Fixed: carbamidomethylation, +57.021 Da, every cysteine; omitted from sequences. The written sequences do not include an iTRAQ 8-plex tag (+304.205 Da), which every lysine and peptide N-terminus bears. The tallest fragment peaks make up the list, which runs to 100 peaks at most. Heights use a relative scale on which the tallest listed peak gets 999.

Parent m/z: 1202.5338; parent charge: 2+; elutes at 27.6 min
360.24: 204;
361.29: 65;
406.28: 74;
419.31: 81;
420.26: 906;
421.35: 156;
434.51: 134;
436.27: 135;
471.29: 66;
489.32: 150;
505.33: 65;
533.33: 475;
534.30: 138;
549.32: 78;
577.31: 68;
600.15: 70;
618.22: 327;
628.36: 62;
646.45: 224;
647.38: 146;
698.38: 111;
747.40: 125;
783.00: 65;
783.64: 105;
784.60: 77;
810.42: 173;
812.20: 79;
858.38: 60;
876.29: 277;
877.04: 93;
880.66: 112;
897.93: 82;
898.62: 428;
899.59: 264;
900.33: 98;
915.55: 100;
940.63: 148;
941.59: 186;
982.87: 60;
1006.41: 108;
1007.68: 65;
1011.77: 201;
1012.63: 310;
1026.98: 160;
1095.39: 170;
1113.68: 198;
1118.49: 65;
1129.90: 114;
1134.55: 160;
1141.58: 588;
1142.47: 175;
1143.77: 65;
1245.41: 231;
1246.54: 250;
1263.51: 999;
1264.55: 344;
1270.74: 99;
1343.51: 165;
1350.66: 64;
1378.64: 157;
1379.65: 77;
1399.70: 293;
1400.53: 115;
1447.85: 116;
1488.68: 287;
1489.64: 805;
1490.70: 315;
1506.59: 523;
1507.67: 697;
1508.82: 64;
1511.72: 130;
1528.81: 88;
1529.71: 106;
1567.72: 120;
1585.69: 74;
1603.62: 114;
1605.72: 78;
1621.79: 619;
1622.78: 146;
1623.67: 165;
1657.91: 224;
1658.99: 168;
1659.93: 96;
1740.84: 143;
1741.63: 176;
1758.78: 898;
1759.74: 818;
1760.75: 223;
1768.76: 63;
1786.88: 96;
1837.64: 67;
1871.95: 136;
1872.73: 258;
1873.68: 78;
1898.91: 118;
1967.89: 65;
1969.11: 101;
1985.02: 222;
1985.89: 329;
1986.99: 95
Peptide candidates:
  DLIHDQDEEEEEEEGQR (0.99)
Modified residues: only the fixed ones | Formula: C90[13C]7H150N27[15N]O43 | Theoretical neutral mass: 2403.0617 Da | Mass error: -3.6 ppm | Intensity explained: 59% | Cleavages seen: 14 of 16 | Observed mass: 2403.053 Da | Order not fixed by the main ion series: G15-R17
Peak assignments: 360.24 = y3, 489.32 = y4, 618.22 = y5, 747.40 = y6, 876.29 = y7, 1134.55 = y9, 1263.51 = y10, 1378.64 = y11, 1506.59 = y12, 1621.79 = y13, 1758.78 = y14, 420.26 = b1, 533.33 = b2, 646.45 = b3, 783.64 = b4, 898.62 = b5, 1141.58 = b7, 1270.74 = b8, 1399.70 = b9, 1528.81 = b10, 1657.91 = b11, 1786.88 = b12, 471.29 = y4-H2O, 600.15 = y5-H2O, 858.38 = y7-H2O, 1246.54 = y10-NH3, 1603.62 = y13-H2O, 1741.63 = y14-NH3, 1967.89 = y16-NH3, 628.36 = b3-H2O, 1511.72 = b10-NH3, 1768.76 = b12-H2O, 1898.91 = b13-NH3, 505.33 = a2, 1113.68 = a7, 361.29 = y3 isotope, 421.35 = b1 isotope, 534.30 = b2 isotope, 899.59 = b5 isotope, 1142.47 = b7 isotope, 1264.55 = y10 isotope, 1379.65 = y11 isotope, 1400.53 = b9 isotope, 1622.78 = y13 isotope, 1658.99 = b11 isotope, 1759.74 = y14 isotope

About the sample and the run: Sampled organism(s): Rattus rattus. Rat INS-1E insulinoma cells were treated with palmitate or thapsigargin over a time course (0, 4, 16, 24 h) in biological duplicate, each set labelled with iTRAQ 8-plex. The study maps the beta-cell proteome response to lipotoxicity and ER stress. Conditions of this sample: material: INS-1E insulinoma cells; strain: INS-1E. Protease for the digest: trypsin. MS/MS on LTQ Orbitrap Velos, fragmentation by CID. MS2 resolution: low (0.5 m/z tolerance).